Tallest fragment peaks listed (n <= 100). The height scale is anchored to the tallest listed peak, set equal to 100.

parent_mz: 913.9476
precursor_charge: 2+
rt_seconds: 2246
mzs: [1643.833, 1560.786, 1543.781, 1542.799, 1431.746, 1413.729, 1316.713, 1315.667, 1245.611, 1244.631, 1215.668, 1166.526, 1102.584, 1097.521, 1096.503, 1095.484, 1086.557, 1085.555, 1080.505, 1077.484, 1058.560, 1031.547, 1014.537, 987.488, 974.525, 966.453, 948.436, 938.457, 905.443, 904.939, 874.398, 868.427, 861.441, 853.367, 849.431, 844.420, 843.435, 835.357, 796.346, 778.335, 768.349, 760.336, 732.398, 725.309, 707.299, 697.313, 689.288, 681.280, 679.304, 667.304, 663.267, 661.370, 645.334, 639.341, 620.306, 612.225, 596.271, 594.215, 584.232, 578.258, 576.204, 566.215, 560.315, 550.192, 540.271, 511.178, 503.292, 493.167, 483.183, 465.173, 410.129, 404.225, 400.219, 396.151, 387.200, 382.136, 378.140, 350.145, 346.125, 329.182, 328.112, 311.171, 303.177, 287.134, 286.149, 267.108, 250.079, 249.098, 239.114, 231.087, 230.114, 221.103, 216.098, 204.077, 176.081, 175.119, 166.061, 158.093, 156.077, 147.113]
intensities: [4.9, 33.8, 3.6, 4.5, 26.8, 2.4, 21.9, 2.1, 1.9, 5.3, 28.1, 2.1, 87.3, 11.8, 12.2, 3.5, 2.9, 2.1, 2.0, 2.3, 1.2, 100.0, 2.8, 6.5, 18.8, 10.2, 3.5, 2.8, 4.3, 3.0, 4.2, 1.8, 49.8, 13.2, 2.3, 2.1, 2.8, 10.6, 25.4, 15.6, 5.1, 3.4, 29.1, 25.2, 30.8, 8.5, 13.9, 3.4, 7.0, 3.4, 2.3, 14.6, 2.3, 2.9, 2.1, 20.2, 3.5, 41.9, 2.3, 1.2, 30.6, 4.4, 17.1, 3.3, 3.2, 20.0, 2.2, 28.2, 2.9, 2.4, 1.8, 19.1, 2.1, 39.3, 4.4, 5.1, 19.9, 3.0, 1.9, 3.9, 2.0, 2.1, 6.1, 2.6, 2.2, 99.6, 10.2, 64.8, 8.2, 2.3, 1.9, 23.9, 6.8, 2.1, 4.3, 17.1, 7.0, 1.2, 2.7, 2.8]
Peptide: EHEDTLAGIEATGVTQR [confident]
Mods: none
Calculated mass: 1825.8806 Da
Precursor error: +0.0 ppm
Cleavages seen: 16 of 16
Species: Escherichia coli
Precursor neutral mass: 1825.881 Da
Peaks accounted for: 158.093 [y1-NH3]; 175.119 [y1]; 230.114 [int(TQ)]; 239.114 [a2]; 249.098 [b2-H2O]; 267.108 [b2]; 286.149 [y2-NH3]; 303.177 [y2]; 311.171 [int(VTQ-H2O)]; 328.112 [int(EDT-H2O)]; 329.182 [int(VTQ)]; 346.125 [int(EDT)]; 378.140 [b3-H2O]; 382.136 [int(HED)]; 387.200 [y3-NH3]; 396.151 [b3]; 404.225 [y3]; 483.183 [a4]; 493.167 [b4-H2O]; 503.292 [y4]; 511.178 [b4]; 560.315 [y5]; 584.232 [a5]; 594.215 [b5-H2O]; 612.225 [b5]; 697.313 [a6]; 707.299 [b6-H2O]; 725.309 [b6]; 732.398 [y7]; 768.349 [a7]; 778.335 [b7-H2O]; 796.346 [b7]; 835.357 [b8-H2O]; 843.435 [y8-H2O]; 844.420 [y8-NH3]; 849.431 [y16 2+]; 853.367 [b8]; 861.441 [y8]; 904.939 [precursor-H2O 2+]; 905.443 [precursor-H2O 2+ 13C]; 938.457 [a9]; 948.436 [b9-H2O]; 966.453 [b9]; 974.525 [y9]; 1031.547 [y10]; 1077.484 [b10-H2O]; 1085.555 [y11-NH3]; 1102.584 [y11]; 1166.526 [b11]; 1215.668 [y12]; 1316.713 [y13]; 1413.729 [y14-H2O]; 1431.746 [y14]; 1560.786 [y15]

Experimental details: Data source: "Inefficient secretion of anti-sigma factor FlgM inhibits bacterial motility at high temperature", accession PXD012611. The biological source of the sample is Escherichia coli. Recorded for this sample: run type: fraction series; material: cells; pool: peptides of all growth temperatures (37°C and 42°C); extract: high pH reversed-phase peptide fraction. Proteins were digested with trypsin. Instrument | Q Exactive.